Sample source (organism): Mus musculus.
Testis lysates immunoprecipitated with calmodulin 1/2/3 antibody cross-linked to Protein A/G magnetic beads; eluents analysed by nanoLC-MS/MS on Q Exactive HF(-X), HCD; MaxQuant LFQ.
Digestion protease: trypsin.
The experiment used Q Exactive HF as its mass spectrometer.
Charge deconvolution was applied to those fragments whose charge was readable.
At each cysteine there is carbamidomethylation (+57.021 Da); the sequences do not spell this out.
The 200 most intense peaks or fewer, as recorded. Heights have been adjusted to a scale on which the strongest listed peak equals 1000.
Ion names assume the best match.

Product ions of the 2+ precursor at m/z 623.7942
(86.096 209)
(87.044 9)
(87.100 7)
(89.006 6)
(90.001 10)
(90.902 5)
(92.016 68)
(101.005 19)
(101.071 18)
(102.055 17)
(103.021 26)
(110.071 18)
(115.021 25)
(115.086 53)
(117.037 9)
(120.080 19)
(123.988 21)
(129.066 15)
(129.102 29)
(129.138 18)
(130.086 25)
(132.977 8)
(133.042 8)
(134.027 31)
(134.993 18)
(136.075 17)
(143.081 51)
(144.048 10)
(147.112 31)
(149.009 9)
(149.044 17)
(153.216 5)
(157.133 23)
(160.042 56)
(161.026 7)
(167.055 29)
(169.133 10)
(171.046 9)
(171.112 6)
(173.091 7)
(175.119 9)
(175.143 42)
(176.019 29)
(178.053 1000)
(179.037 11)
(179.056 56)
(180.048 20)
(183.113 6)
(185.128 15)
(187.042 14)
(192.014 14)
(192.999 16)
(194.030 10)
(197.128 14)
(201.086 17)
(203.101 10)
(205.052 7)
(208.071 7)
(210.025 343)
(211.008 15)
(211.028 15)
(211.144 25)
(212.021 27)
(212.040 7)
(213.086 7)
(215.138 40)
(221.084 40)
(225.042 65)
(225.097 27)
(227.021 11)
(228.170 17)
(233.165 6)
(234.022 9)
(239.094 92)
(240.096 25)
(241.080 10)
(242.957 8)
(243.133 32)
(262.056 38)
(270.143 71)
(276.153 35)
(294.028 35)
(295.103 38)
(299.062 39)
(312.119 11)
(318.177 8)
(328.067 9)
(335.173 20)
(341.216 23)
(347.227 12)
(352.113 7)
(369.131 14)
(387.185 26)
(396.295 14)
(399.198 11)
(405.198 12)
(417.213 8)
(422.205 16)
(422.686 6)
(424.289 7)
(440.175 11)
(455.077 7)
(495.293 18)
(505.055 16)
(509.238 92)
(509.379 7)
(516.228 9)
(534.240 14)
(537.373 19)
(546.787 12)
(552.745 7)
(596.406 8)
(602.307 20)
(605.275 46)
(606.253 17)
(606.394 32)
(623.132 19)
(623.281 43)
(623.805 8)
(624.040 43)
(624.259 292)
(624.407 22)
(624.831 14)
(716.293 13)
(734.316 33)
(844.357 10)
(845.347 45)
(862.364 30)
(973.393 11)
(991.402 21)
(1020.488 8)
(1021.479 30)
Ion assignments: 147.112 y1 +K, 276.153 y2 +E, 405.198 y3 +E, 534.240 y4 +E, 605.275 y5 +A, 734.316 y6 +E, 862.364 y7 +Q, 991.402 y8 +E, 552.745 y9^2 +L, 143.081 b2 +AA, 129.102 y1-H2O, 130.086 y1-NH3, 387.185 y3-H2O, 516.228 y4-H2O, 716.293 y6-H2O, 844.357 y7-H2O, 845.347 y7-NH3, 422.686 y7-H2O^2, 973.393 y8-H2O, 115.086 a2, 228.170 a3, 86.096 L/I immonium, 101.071 Q immonium, 102.055 E immonium, 87.100 L/I immonium 13C
Call: AALEQEAEEEK (prob. 99%)
Formula: C51H83N13O23; Calculated mass: 1245.5725 Da; Error: +1.1 ppm; Explained intensity: 17%; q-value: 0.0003; Neutral mass: 1245.574 Da; Order not shown by the fragments: none